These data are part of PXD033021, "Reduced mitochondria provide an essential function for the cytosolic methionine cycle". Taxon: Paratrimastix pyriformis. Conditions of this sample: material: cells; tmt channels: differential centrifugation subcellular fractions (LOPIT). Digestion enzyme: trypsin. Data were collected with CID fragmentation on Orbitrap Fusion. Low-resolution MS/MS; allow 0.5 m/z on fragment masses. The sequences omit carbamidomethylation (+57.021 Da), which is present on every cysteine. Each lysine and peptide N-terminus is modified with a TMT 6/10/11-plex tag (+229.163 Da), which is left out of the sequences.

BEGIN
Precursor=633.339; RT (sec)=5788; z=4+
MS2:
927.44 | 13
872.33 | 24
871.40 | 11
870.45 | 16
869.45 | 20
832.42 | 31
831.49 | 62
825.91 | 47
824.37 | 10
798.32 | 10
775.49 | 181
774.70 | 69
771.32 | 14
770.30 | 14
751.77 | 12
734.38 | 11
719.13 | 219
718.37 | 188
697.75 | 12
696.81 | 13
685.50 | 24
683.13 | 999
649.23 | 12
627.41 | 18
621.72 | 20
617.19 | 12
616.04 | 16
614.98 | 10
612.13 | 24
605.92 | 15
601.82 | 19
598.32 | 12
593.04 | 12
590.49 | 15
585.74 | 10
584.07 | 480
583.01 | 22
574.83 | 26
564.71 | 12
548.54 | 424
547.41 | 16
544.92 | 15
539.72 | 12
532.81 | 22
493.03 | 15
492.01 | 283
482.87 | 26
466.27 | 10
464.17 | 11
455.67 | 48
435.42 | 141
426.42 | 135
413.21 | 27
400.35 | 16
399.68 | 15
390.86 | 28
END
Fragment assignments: 683.13 -> y(12)²⁺, 455.67 -> y(12)³⁺, 718.37 -> y(13)²⁺, 831.49 -> y(15)²⁺, 612.13 -> y(17)³⁺, 435.42 -> b(7)²⁺, 492.01 -> b(8)²⁺, 548.54 -> b(9)²⁺, 584.07 -> b(10)²⁺, 426.42 -> y(4)-H2O or b(7)-H2O²⁺
Call: VAPAETALLAPGEQCHPDVVAR 90%
Mods: only the fixed ones | Formula: C107[13C]4H181N30[15N]O34S | Calculated monoisotopic mass: 2529.3212 Da | Matched intensity: 70% | Bonds covered: 5 of 21 | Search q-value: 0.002 | Protein match: Hypoxia up-regulated protein 1 (PAPYR_1674, A0ABQ8UYX5) | Location: 329-350 | Protein's organism: Paratrimastix pyriformis | Precursor neutral mass: 2529.327 Da | Order not shown by the fragments: V1-E5, T6-A7, P11-R22